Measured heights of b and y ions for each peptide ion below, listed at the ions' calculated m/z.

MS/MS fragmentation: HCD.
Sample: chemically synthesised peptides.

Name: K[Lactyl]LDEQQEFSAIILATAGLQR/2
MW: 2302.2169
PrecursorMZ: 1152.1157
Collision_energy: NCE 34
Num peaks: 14
175.1190 100 y1
314.2074 50 b2
429.2344 35 b3
473.2831 23 y4
645.3679 34 y6
716.4050 42 y7
829.4890 57 y8
942.5731 29 y9
1055.6571 24 y10
1126.6942 31 y11
1213.7263 60 y12
1360.7947 42 y13
1489.8373 36 y14
1617.8959 40 y15

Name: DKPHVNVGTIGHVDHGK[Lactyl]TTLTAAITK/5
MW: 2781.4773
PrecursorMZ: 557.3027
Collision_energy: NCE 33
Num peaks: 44
147.1128 31 y1
193.1079 4 b5+++
239.6241 7 b4++
244.1292 34 b2
248.1605 64 y2
289.1583 7 b5++
302.6869 6 y6++
341.1819 6 b3
346.1797 20 b6++
361.2445 19 y3
395.7140 8 b7++
419.2229 7 b12+++
424.2247 7 b8++
432.2816 38 y4
452.2457 3 b13+++
474.7485 9 b9++
478.2408 39 b4
490.5880 3 b14+++
503.3188 45 y5
536.2744 7 b15+++
555.2815 5 b16+++
559.8013 5 b11++
574.6442 4 y16+++
577.3093 6 b5
604.3665 100 y6
621.9869 26 b17+++
628.3307 5 b12++
655.6694 8 b18+++
689.3520 5 b19+++
691.3522 7 b6
717.4505 49 y7
735.3784 7 b14++
764.4225 6 y14++
784.4083 5 b22+++
803.9079 4 b15++
818.4982 18 y8
832.9520 5 y15++
861.4626 10 y16++
879.4645 13 b25+++
919.5459 17 y9
932.4766 6 b17++
948.4897 10 b9
997.0393 5 y19++
1118.5953 5 b11

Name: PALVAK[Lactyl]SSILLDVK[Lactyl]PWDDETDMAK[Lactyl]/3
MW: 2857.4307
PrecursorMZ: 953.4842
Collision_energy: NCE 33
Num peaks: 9
110.0706 28 y1++
169.0972 71 b2
282.1812 100 b3
381.2496 48 b4
452.2867 32 b5
652.4028 37 b6
739.4349 15 b7
939.5510 16 b9
1052.6350 26 b10

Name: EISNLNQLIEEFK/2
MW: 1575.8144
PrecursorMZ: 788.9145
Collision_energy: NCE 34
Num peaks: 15
147.1128 71 y1
243.1339 88 b2
294.1812 84 y2
330.1660 14 b3
423.2238 37 y3
444.2089 13 b4
552.2664 87 y4
557.2930 9 b5
665.3505 76 y5
778.4345 57 y6
906.4931 39 y7
1020.5360 100 y8
1133.6201 50 y9
1247.6631 22 y10
1334.6951 76 y11

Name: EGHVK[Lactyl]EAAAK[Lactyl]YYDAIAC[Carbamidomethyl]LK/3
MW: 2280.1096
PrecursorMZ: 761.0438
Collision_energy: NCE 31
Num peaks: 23
147.1128 52 y1
187.0713 3 b2
212.1030 25 b4++
260.1969 15 y2
302.6780 6 y5++
312.1610 36 b5++
324.1302 11 b3
395.7100 1 y7++
423.1987 14 b4
447.7194 7 b8++
658.8314 8 y10++
729.8685 4 y12++
746.3594 8 b12++
823.3945 22 b7
829.9084 3 y14++
894.4316 32 b8
929.9664 15 y15++
965.4687 100 b9
1116.5394 5 y9
1165.5847 16 b10
1328.6481 5 b11
1387.6926 6 y11
1677.7755 2 b14

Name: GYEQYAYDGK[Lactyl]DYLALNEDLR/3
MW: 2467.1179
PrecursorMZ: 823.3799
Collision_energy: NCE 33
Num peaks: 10
175.1190 31 y1
202.1186 6 y3++
288.2030 54 y2
403.2299 9 y3
646.3155 36 y5
759.3995 43 y6
830.4366 100 y7
943.5208 34 y8
1106.5841 10 y9
1221.6110 15 y10

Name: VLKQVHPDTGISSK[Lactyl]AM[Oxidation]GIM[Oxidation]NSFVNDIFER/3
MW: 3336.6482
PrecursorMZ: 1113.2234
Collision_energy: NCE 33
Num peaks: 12
175.1190 100 y1
451.2299 36 y3
564.3140 31 y4
793.3839 36 y6
888.4082 32 y15++
892.4523 29 y7
1039.5208 35 y8
1049.5372 28 b19++
1126.5527 43 y9
1240.5957 44 y10
1275.7056 49 b12
1387.6311 28 y11

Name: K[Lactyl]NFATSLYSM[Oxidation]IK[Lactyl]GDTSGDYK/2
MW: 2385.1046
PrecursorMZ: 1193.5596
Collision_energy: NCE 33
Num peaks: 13
147.1128 16 y1
310.1761 57 y2
315.1663 100 b2
462.2347 84 b3
533.2719 15 b4
569.2566 23 y5
670.3043 41 y6
785.3312 10 y7
842.3527 75 y8
1042.4688 45 y9
1155.5529 21 y10
1389.6202 16 y12
1552.6836 11 y13

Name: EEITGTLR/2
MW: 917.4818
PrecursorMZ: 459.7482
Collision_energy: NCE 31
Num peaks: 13
175.1190 21 y1
223.6397 1 y4++
259.0925 30 b2
274.1635 5 y5++
288.2030 6 y2
330.7056 2 y6++
372.1765 3 b3
389.2507 10 y3
446.2722 70 y4
473.2242 1 b4
547.3198 100 y5
660.4039 44 y6
789.4465 3 y7

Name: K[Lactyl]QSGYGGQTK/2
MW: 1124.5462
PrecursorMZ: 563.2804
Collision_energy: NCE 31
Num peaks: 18
147.1128 18 y1
248.1605 14 y2
327.1663 1 y6++
329.1819 46 b2
376.2191 3 y3
399.1931 1 y8++
416.2140 12 b3
433.2405 6 y4
473.2354 7 b4
490.2620 28 y5
636.2988 2 b5
653.3253 9 y6
693.3203 3 b6
710.3468 24 y7
750.3417 1 b7
797.3788 100 y8
878.4003 1 b8
925.4374 19 y9

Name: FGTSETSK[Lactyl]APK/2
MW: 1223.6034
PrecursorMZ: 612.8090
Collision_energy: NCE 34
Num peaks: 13
147.1128 35 y1
205.0972 71 b2
244.1656 100 y2
306.1448 21 b3
315.2027 60 y3
460.2402 11 y8++
515.3188 16 y4
602.3508 44 y5
703.3985 97 y6
832.4411 72 y7
919.4731 94 y8
1020.5208 31 y9
1077.5422 49 y10